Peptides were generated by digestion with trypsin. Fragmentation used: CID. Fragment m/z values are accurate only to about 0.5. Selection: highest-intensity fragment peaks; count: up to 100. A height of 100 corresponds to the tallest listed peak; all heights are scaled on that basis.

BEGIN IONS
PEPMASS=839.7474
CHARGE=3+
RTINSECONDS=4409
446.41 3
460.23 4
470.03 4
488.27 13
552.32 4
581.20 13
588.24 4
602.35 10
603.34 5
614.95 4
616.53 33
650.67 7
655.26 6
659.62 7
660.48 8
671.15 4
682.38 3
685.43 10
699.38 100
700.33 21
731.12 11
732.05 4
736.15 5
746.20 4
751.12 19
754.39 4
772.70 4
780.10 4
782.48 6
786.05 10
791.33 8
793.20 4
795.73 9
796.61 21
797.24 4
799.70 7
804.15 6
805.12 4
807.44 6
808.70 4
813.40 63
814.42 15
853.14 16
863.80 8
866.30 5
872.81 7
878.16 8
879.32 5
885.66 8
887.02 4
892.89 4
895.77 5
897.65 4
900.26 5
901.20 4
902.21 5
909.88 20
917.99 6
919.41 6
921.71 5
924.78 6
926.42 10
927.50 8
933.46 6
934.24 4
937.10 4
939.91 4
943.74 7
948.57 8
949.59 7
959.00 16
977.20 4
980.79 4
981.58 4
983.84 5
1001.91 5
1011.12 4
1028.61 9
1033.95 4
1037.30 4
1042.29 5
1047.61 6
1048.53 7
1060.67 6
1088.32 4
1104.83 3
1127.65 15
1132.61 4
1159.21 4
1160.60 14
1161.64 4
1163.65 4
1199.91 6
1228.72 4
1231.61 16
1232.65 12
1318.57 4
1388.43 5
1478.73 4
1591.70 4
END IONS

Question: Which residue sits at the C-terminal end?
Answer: R = arginine.

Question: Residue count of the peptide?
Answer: 22 residues long.

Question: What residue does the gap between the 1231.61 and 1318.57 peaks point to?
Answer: They sit 86.96 apart, and that matches serine (S) (residue mass 87.03).

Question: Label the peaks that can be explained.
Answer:
y4	488.27
y5 +N	602.35
y6 +P	699.38
y7 +N	813.40
y8 +L	926.42
b8	919.41
b9 +Q	1047.61
b10 +L	1160.60
b11 +A	1231.61
b11^2+	616.53
b12 +S	1318.57
b13 +C(cam)	1478.73
b14 +L	1591.70
b14^2+	796.61
b15^2+ +L	853.14
b16^2+ +N	909.88
y6-NH3	682.38
b13-H2O^2+	731.12
y6 isotope	700.33
y7 isotope	814.42
b10 isotope	1161.64
b11 isotope	1232.65

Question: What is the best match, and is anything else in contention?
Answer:
1. SPYSWGLQQLASC(cam)LLNPNPSER - almost certain, 99%

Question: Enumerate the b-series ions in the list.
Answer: b8, b9, b10, b11, b12, b13, b14, b15 and b16.

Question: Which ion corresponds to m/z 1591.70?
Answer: Ion: b14. m/z: 1591.70. Corresponds to the first 14 residues (SPYSWGLQQLASCL), charge 1+.